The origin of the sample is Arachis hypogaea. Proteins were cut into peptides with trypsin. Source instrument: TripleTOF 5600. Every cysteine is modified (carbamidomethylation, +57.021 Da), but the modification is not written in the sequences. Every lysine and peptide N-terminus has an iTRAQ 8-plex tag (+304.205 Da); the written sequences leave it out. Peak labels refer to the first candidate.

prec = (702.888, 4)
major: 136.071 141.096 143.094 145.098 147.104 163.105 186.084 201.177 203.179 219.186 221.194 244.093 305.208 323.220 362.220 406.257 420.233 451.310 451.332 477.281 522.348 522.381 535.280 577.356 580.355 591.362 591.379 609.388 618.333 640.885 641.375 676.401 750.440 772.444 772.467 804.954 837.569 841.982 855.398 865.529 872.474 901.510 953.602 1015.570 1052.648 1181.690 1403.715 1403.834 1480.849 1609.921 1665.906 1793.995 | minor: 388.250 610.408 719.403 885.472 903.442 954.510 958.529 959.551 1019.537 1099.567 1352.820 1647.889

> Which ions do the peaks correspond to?
- y1, 451.31
- y2, 522.35
- y3, 609.39
- y4, 772.44
- y5, 901.51
- y6, 958.53
- b1, 406.26
- b3, 953.60
- b4, 1052.65
- b5, 1181.69
- b5^2+, 591.36
- b6^2+, 640.89
- b7^2+, 676.40
- b8, 1480.85
- b9^2+, 804.95
- b10, 1665.91
- b11, 1794.00
- b13^2+, 954.51
- y3-H2O, 591.38
- b10-H2O, 1647.89
- int GGE, 244.09

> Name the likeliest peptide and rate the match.
TKDVEVAEQGQGGEYSAK
Match probability: 0.99
Competing matches: none